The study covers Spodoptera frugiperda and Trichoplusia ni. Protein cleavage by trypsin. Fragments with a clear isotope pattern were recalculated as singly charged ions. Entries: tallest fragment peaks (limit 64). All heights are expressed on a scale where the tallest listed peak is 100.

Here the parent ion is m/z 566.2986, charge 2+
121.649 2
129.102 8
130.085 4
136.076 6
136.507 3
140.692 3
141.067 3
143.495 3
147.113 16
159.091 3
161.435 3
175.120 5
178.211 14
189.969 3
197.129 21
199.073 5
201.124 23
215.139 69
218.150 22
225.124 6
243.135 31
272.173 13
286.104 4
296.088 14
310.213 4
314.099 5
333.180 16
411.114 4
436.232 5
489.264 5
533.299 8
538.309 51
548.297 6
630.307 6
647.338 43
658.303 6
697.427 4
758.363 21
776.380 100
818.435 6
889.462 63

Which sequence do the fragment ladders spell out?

From precursor m/z 566.2986 and charge 2+, the neutral mass comes to 1130.583 Da.

From the C-terminus, the y series, with water plus one proton (19.018) as its origin:
y1 147.113: +128.095 = K
y2 218.150: +71.037 = A
y3 333.180: +115.030 = D
y5 533.299: +200.119 = a gap that fits L/I + S, or T + V (order open)
y6 647.338: +114.039 = N
y7 776.380: +129.042 = E
y8 889.462: +113.082 = L/I
Last y ion to MH+: 242.13 = a gap that fits E + L/I, or K + N (order open)

Together the steps give <gap 242.13>LEN<gap 200.119>DAK, with each open stretch written as its mass. Mass does not tell L from I, so L stands for either.

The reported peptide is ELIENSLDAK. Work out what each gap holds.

The gap of 242.13 is EL, calculated 242.127.
The gap of 200.119 is SL, calculated 200.116.
Whole peptide: calculated 1130.582 Da, measured 1130.583.

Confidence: 99%
Peak assignments:
- 129.102: y1-H2O+
- 130.085: y1-NH3+
- 147.113: y1+
- 201.124: y2-NH3+
- 215.139: a2+
- 218.150: y2+
- 225.124: b2-H2O+
- 243.135: b2+
- 333.180: y3+
- 436.232: y8-H2O++
- 533.299: y5+
- 630.307: y6-NH3+
- 647.338: y6+
- 758.363: y7-H2O+
- 776.380: y7+
- 889.462: y8+